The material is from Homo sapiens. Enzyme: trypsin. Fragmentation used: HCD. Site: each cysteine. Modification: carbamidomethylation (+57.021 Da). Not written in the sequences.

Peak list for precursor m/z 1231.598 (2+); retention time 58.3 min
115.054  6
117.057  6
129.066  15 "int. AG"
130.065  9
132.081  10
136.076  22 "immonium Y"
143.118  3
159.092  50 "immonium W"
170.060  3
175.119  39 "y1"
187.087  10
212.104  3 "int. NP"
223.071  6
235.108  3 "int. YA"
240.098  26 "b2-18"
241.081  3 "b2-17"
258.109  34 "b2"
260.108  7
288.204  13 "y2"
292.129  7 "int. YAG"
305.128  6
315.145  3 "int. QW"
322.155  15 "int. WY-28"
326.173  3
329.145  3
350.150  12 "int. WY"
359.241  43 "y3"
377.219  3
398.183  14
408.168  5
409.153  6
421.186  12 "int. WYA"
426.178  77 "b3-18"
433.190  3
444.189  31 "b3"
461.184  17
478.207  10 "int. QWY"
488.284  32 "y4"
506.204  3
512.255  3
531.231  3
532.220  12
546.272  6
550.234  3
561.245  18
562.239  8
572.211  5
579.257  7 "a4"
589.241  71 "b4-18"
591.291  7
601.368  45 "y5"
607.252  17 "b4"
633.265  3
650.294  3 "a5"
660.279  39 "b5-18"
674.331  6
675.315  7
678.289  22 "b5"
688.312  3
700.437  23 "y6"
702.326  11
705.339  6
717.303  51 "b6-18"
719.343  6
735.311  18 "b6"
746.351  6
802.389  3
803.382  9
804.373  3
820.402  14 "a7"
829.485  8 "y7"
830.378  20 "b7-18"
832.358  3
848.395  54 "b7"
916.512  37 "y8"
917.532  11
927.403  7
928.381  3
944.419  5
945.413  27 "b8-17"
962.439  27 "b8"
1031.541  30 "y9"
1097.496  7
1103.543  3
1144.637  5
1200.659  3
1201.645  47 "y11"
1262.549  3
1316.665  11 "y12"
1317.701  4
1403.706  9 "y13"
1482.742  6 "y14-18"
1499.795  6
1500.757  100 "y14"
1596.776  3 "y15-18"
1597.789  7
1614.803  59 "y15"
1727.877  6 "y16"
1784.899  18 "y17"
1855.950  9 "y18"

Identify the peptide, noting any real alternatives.
  EQWYAGINPSDGIN[+0.9840]SEVLEAIR (very strong)